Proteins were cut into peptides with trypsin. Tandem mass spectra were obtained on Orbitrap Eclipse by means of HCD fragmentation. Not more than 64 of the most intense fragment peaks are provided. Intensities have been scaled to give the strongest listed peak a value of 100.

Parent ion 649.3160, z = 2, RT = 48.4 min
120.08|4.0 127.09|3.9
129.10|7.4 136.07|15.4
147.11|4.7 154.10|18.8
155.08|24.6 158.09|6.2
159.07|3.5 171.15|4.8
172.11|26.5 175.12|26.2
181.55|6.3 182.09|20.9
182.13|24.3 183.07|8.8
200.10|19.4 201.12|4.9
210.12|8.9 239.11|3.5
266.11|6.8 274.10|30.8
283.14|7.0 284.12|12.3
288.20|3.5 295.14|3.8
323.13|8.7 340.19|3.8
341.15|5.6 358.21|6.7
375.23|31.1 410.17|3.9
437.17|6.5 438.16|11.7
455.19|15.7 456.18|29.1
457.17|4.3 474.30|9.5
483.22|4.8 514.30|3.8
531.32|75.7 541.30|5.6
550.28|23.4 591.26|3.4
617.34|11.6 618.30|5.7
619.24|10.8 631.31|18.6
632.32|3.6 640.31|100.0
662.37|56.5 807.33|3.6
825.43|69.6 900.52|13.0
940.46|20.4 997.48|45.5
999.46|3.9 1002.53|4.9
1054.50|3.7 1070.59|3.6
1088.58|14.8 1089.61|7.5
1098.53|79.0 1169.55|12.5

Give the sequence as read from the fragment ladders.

The 2+ precursor at m/z 649.3160 corresponds to a neutral mass of 1296.617 Da.

y series from the C-terminal end, starting value H2O + H+ (19.018):
y1 175.12: +156.10 = R
y2 288.20: +113.08 = L/I
y3 375.23: +87.03 = S
y4 474.30: +99.07 = V
y5 531.32: +57.02 = G
y6 662.37: +131.05 = M
y7 825.43: +163.06 = Y
y8 940.46: +115.03 = D
y9 997.48: +57.02 = G
y10 1098.53: +101.05 = T
y11 1169.55: +71.02 = A
MH+ - last y ion: 128.07 = Q

It matches QATGDYMGVSLR, which is 1296.613 Da by calculation. These steps cannot tell L from I.

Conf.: secure
What each peak is:
y1: 175.12
y2: 288.20
y3: 375.23
y4: 474.30
y5: 531.32
y6: 662.37
y7: 825.43
y8: 940.46
y9: 997.48
y10: 1098.53
y11: 1169.55
b2: 200.10
y1-NH3: 158.09
y3-NH3: 358.21
y5-NH3: 514.30
b2-H2O: 182.09
b2-NH3: 183.07
b3-H2O: 283.14
b3-NH3: 284.12
b4-NH3: 341.15
b5-H2O: 455.19
b5-NH3: 456.18
b6-NH3: 619.24
a2: 172.11
precursor-H2O(2+): 640.31
int TGD: 274.10
Y immonium: 136.07